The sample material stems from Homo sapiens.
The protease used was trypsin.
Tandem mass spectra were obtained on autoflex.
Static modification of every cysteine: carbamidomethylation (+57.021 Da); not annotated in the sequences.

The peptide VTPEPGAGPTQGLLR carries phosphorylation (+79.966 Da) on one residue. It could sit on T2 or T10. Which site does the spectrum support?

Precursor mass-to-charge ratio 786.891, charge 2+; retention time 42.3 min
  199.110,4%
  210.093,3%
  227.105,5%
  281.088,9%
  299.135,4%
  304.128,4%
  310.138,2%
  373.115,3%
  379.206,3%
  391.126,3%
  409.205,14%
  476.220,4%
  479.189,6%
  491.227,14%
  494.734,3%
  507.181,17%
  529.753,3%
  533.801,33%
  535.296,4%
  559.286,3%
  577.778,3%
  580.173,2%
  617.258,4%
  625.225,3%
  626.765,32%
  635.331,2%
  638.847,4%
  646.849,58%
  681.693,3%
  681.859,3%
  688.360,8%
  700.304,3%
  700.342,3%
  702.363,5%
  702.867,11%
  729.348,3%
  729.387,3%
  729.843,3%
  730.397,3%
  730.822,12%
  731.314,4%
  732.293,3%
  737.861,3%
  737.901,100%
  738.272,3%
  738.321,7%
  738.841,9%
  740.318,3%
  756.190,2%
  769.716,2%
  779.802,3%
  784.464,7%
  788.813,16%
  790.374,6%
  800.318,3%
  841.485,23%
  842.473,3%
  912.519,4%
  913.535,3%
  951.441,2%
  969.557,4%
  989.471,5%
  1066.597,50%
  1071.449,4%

T2 bears the modification, and the peptide is VT[+79.9663]PEPGAGPTQGLLR. The observation of y11++ at 533.801, y13++ at 646.849 and y11 at 1066.597 is consistent with T2 and inconsistent with T10.

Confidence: confident
Assigned peaks: 281.088 = b2 | 409.205 = b4-H3PO4 | 479.189 = a4 | 507.181 = b4 | 533.801 = y11++ | 646.849 = y13++ | 688.360 = y14-H3PO4++ | 732.293 = b7 | 737.901 = p-H3PO4++ | 784.464 = y7 | 841.485 = y8 | 912.519 = y9 | 1066.597 = y11